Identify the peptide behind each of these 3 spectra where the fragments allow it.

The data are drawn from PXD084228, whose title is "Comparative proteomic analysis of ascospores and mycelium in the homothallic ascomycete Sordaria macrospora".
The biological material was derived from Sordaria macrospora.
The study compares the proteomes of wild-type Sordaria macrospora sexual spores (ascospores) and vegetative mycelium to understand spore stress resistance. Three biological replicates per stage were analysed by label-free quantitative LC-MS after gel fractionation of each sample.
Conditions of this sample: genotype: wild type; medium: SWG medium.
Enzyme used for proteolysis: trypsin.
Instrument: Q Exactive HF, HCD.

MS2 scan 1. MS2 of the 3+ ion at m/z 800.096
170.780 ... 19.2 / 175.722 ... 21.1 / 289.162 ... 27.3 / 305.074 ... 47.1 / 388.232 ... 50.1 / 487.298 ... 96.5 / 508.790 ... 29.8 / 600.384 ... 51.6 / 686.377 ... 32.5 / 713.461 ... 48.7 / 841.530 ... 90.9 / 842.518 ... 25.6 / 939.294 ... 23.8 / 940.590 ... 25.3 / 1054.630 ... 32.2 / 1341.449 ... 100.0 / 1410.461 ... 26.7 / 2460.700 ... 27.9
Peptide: ELKDTVPAGTGM[+15.9949]QNVQLLVVNR (confidence 90%)
Explained intensity: 59%; Cleavages seen: 9 of 21
Peak labels: 289.162 y(2), 388.232 y(3), 487.298 y(4), 600.384 y(5), 686.377 b(6), 713.461 y(6), 841.530 y(7), 940.590 y(8), 1054.630 y(9)

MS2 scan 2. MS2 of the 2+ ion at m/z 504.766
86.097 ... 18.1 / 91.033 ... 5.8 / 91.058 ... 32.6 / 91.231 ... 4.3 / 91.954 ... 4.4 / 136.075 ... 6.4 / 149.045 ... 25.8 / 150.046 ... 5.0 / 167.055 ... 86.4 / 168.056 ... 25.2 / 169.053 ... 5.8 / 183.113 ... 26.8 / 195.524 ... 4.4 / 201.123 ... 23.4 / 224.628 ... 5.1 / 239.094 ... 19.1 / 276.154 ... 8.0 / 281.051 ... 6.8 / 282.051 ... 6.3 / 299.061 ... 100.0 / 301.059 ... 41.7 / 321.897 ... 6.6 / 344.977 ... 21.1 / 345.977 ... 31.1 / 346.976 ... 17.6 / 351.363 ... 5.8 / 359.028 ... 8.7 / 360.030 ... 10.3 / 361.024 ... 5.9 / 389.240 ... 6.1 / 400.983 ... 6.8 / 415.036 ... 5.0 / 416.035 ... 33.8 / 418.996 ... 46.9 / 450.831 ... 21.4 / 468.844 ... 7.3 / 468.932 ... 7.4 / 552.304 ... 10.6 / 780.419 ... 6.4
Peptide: no confident match

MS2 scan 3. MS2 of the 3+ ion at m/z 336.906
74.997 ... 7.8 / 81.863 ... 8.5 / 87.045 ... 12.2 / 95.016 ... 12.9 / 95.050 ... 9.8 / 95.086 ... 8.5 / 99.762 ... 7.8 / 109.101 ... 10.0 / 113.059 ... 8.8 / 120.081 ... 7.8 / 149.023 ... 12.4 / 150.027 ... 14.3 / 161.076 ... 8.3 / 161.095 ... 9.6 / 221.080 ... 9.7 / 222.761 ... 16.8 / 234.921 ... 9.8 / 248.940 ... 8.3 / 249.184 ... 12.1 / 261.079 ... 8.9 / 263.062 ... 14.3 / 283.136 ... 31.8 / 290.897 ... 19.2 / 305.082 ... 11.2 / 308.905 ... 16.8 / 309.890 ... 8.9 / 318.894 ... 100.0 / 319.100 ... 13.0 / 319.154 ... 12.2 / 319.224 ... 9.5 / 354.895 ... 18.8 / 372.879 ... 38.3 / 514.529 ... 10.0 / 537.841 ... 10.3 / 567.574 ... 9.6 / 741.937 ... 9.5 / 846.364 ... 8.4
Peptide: no reliable match